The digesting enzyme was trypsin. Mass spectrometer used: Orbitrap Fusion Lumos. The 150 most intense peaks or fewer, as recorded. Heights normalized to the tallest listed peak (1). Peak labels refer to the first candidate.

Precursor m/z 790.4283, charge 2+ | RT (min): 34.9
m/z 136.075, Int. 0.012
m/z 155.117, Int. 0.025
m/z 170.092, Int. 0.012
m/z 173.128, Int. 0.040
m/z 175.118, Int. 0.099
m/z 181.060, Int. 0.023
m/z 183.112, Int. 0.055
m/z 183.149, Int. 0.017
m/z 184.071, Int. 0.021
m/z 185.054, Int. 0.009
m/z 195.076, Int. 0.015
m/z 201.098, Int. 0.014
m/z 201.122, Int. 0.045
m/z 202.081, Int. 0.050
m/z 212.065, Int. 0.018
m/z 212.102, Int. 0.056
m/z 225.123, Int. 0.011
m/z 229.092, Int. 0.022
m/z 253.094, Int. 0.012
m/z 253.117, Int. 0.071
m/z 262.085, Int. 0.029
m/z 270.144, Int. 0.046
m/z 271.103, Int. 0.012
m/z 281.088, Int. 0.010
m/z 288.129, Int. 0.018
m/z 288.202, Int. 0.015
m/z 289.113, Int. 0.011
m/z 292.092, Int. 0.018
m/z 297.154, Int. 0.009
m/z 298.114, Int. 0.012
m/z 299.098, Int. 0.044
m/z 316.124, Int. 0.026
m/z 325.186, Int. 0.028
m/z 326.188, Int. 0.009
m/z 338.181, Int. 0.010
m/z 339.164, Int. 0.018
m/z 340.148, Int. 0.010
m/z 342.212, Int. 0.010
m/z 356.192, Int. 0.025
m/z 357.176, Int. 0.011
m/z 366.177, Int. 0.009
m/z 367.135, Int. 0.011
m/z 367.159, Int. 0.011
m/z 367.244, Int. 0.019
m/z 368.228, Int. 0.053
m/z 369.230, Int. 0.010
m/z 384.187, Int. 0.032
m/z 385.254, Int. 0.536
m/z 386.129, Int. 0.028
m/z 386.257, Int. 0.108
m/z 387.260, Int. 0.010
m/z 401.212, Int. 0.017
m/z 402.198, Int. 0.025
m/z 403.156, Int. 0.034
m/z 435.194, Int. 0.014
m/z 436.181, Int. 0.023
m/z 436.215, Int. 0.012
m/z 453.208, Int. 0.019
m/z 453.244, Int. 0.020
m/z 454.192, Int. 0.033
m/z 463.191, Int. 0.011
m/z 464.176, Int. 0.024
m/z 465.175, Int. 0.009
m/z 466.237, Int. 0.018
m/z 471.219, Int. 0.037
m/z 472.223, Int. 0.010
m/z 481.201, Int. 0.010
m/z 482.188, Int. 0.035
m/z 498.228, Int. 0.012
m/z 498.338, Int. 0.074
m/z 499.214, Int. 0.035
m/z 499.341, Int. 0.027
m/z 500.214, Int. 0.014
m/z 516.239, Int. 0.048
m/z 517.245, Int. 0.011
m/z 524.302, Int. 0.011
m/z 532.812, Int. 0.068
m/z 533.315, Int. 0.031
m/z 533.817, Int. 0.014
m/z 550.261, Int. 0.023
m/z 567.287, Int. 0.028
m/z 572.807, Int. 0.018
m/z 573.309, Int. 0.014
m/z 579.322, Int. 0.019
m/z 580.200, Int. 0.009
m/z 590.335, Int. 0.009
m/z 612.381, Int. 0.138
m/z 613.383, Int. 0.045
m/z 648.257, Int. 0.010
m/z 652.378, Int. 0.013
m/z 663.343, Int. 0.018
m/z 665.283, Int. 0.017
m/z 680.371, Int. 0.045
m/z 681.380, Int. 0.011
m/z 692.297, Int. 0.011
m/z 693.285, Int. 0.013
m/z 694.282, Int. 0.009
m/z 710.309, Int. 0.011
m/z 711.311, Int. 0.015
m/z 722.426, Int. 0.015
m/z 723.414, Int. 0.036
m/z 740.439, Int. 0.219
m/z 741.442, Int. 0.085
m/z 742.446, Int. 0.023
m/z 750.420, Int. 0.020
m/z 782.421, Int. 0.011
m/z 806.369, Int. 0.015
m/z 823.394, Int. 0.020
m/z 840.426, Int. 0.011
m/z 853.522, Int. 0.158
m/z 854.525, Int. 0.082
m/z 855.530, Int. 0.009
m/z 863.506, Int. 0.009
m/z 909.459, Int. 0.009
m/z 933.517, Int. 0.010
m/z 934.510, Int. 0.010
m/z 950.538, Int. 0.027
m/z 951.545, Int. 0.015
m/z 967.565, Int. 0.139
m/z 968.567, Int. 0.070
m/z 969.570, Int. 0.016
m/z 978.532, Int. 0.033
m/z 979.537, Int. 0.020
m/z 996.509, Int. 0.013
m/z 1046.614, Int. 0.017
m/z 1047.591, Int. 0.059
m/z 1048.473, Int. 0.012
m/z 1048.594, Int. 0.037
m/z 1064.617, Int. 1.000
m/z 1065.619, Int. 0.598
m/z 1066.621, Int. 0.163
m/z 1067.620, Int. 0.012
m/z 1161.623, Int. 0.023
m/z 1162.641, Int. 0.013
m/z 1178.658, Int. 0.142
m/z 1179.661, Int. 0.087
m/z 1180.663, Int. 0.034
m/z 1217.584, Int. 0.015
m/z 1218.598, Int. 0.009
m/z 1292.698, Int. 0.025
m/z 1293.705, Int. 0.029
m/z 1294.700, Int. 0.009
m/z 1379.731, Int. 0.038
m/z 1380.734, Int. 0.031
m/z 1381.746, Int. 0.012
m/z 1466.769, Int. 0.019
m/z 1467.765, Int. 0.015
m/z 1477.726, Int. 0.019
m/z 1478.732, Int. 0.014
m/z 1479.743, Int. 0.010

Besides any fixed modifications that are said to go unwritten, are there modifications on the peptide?
Modifications to report: none.

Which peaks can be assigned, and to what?
173.128  a2
175.118  y1
183.112  b2-H2O
184.071  internal SN-H2O
201.098  internal NN-CO
201.122  b2
202.081  internal SN
212.102  internal NP
229.092  internal NN
270.144  b3-H2O
271.103  internal SSN-H2O
288.202  y2
289.113  internal SSN
298.114  internal SNN-H2O
316.124  internal SNN
325.186  internal PNL
326.188  internal PNL 13C
356.192  internal NLQ
367.244  y3-H2O
368.228  y3-NH3
369.230  y3-NH3 13C
384.187  b4-H2O
385.254  y3
386.257  y3 13C
387.260  y3 13C2
402.198  b4
403.156  internal SSNN
453.244  internal PNLQ
498.228  b5-H2O
498.338  y4
499.214  b5-NH3
499.341  y4 13C
500.214  b5-NH3 13C
516.239  b5
517.245  b5 13C
524.302  y9-NH3(2+)
532.812  y9(2+)
533.315  y9(2+) 13C
533.817  y9(2+) 13C2
567.287  internal PNLQN
612.381  y5
613.383  y5 13C
680.371  internal PNLQNI
681.380  internal PNLQNI 13C
710.309  b7-NH3
723.414  y6-NH3
740.439  y6
741.442  y6 13C
742.446  y6 13C2
823.394  b8-NH3
840.426  b8
853.522  y7
854.525  y7 13C
855.530  y7 13C2
950.538  y8-NH3
951.545  y8-NH3 13C
967.565  y8
968.567  y8 13C
969.570  y8 13C2
1047.591  y9-NH3
1048.594  y9-NH3 13C
1064.617  y9
1065.619  y9 13C
1066.621  y9 13C2
1067.620  y9 13C3
1161.623  y10-NH3
1178.658  y10
1179.661  y10 13C
1180.663  y10 13C2
1292.698  y11
1293.705  y11 13C
1294.700  y11 13C2
1379.731  y12
1380.734  y12 13C
1381.746  y12 13C2
1466.769  y13
1467.765  y13 13C

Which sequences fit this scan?
LSSNNPNLQNIPIR
Posterior probability: 99%

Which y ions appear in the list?
y1, y2, y3, y4, y5, y6, y7, y8, y9, y10, y11, y12 and y13.

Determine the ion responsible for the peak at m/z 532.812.
The identity of the m/z 532.812 peak is y9(2+): the last 9 residues (PNLQNIPIR), charge 2+.

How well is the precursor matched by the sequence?
Using the theoretical m/z of 790.4312, one obtains an error of -3.6 ppm.

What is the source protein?
DNA polymerase I (polA, A5FJH6), residues 689 to 702.